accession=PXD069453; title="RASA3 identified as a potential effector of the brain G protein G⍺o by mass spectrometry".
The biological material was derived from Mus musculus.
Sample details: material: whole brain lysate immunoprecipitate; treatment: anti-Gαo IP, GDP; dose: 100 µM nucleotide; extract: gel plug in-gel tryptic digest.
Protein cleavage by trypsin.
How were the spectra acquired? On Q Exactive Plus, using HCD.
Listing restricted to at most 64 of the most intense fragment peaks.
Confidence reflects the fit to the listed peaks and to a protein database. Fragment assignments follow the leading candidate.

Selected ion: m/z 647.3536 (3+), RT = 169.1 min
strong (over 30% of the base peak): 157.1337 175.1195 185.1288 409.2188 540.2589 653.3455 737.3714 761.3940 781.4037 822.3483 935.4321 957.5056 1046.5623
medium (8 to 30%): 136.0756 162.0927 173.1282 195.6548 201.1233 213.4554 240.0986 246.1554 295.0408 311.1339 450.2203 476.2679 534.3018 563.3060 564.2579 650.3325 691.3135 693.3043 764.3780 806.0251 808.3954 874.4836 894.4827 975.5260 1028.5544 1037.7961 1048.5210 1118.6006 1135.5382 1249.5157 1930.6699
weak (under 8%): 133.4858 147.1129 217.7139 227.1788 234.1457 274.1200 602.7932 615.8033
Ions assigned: y1 at 175.1195, y2 at 246.1554, y3 at 409.2188, y4 at 540.2589, y5 at 653.3455, y6 at 781.4037, y7 at 894.4827, b2 at 240.0986, b3 at 311.1339, b7 at 761.3940, b8 at 874.4836, b9 at 975.5260, b10 at 1046.5623, y6-NH3 at 764.3780, b9-H2O at 957.5056, b10-H2O at 1028.5544, int. AL-CO at 157.1337, int. LS-CO at 173.1282, int. AL at 185.1288, int. LS at 201.1233, immonium Y at 136.0756
First choice: [-17.0265]-QQALSHILTALQIMYAR, probability 0.99
Modifications: cyclisation to pyroglutamate on the N-terminus
Molecular formula: C87H142N24O24S
Error: +2.1 ppm
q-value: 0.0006
Neutral mass: 1939.039 Da
Residues whose order the peaks leave open: Q1-Q2, L4-I7